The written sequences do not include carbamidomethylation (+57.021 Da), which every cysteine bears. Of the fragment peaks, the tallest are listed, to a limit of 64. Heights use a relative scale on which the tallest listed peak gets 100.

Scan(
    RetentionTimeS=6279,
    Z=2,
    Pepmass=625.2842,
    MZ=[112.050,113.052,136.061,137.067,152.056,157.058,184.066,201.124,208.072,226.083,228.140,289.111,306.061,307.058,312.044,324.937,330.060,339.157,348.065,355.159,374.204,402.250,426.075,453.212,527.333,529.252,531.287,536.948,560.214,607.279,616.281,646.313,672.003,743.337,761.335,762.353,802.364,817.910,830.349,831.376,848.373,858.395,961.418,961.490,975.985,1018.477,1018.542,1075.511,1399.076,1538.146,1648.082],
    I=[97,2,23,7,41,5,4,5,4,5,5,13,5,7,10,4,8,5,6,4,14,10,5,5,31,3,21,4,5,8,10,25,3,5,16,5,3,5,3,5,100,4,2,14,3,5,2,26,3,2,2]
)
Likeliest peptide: SSGGLSDDEINR
Confidence: firm
Mods: none | Share of listed intensity explained: 41% | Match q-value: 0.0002 | Residues whose order the peaks leave open: N11-R12
Fragment ions: 402.250 -> y3 | 531.287 -> y4 | 646.313 -> y5 | 761.335 -> y6 | 848.373 -> y7 | 1018.477 -> y9 | 1075.511 -> y10 | 289.111 -> b4 | 961.418 -> b10 | 743.337 -> y6-H2O | 830.349 -> y7-H2O | 529.252 -> y10-H2O²⁺ | 157.058 -> b2-H2O | 616.281 -> precursor-H2O²⁺ | 201.124 -> int. LS

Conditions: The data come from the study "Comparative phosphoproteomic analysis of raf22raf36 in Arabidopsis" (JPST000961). Sample source (organism): Arabidopsis thaliana. The peptides result from digestion with trypsin. Instrument for these spectra: TripleTOF 5600.